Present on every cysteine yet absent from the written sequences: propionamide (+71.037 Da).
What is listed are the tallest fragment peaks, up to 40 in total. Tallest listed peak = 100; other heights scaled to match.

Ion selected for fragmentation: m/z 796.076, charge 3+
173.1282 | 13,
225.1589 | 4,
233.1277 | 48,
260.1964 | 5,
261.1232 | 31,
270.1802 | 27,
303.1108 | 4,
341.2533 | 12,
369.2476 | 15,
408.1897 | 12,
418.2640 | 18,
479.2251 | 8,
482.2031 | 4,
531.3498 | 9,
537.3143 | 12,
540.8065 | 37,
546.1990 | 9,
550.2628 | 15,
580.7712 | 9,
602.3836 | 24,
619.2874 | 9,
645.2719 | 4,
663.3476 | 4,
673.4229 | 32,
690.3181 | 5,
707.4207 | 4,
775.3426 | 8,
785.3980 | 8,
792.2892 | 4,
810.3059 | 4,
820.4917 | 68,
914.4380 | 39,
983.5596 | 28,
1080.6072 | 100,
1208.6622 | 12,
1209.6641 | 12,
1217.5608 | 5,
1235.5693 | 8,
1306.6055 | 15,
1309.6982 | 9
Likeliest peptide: IGVVGGCQEYTGAPYFAAISALK
ID confidence: very strong, 99%
Mods: only the fixed ones; Molecular formula: C109H168N26O32S; Precursor neutral mass: 2385.206 Da
Identified fragments: 260.20 y2 | 418.26 y4 | 531.35 y5 | 602.38 y6 | 673.42 y7 | 820.49 y8 | 983.56 y9 | 1080.61 y10 | 540.81 y10^2+ | 1208.66 y12 | 270.18 b3 | 369.25 b4 | 785.40 b8 | 914.44 b9 | 1235.57 b12 | 1306.61 b13 | 1217.56 b12-18 | 341.25 a4 | 233.13 internal-PY-28 | 261.12 internal-PY | 303.11 internal-CQ | 408.19 internal-PYF | 479.23 internal-APYF | 550.26 internal-PYFAA | 663.35 internal-PYFAAI | 1209.66 y12 isotope

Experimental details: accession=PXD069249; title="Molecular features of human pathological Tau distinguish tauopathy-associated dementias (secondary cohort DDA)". Origin (species): Homo sapiens. Experimental condition: material: brain tissue, Brodmann area 39; extract: sarkosyl-insoluble fraction; clinical group: Pick's disease. The protease used was trypsin. Setup: Q Exactive HF, HCD.